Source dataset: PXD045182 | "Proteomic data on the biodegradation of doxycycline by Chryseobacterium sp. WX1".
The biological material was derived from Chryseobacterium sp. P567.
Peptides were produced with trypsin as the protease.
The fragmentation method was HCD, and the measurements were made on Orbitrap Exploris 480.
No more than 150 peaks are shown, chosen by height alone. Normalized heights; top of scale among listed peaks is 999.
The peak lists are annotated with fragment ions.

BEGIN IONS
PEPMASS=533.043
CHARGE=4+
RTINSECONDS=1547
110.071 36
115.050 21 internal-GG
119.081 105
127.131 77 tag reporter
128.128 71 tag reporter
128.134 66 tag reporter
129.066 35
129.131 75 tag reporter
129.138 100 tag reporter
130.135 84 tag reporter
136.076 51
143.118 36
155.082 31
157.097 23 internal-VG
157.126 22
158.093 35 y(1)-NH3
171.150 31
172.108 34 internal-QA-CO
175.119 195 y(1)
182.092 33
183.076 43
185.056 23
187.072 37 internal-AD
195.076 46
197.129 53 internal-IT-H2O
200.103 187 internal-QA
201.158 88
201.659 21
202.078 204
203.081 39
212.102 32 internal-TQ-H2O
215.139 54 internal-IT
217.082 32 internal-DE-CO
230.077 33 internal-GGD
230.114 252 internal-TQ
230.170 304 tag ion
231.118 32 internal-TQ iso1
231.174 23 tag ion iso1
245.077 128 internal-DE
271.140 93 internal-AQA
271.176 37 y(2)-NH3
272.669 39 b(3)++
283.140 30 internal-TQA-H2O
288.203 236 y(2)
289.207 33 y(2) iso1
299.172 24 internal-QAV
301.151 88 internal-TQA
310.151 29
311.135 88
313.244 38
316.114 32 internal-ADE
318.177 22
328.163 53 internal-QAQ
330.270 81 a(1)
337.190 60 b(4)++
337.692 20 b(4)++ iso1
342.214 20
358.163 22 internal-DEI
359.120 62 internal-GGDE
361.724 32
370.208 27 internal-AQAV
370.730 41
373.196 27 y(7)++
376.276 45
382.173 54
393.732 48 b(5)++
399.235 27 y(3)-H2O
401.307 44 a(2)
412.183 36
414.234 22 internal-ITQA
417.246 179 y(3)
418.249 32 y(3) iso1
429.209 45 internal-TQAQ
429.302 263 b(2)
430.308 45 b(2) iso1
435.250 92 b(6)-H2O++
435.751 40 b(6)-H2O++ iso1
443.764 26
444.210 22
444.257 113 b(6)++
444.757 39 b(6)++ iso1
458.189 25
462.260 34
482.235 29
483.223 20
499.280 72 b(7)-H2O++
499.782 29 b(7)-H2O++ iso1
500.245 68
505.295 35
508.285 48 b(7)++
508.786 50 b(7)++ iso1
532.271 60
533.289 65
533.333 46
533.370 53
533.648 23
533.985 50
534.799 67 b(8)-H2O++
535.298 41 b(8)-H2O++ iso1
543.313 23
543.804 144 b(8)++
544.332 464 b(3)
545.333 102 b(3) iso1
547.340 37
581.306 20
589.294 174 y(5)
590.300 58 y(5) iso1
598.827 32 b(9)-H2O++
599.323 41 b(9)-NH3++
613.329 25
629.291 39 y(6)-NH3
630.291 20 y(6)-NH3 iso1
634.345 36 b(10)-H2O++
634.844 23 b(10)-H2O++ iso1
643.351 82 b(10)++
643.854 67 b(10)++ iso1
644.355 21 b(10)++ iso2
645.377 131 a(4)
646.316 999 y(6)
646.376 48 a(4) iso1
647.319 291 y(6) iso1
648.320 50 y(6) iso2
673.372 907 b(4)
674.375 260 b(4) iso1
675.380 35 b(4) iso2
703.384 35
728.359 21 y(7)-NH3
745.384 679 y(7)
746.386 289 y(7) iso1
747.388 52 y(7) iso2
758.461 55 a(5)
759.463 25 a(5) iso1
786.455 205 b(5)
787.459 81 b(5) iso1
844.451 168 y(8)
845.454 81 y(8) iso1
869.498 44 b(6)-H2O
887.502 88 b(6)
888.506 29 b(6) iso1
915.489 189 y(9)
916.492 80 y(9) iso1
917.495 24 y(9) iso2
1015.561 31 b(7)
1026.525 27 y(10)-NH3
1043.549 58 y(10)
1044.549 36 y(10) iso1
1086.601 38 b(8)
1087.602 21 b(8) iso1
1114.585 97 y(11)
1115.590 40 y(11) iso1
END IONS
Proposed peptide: K(tmt)ADEITQAQAVVGGDEIR
Estimated probability: 0.98
Other possibilities: none in contention
Molecular formula: C87[13C]4H154N25[15N]O32 | Calculated monoisotopic mass: 2128.1327 Da | Share of listed intensity explained: 85% | Bonds covered: 15 of 17 | Measured neutral mass: 2128.143 Da | Order not fixed by the main ion series: K1-A2, G14-D15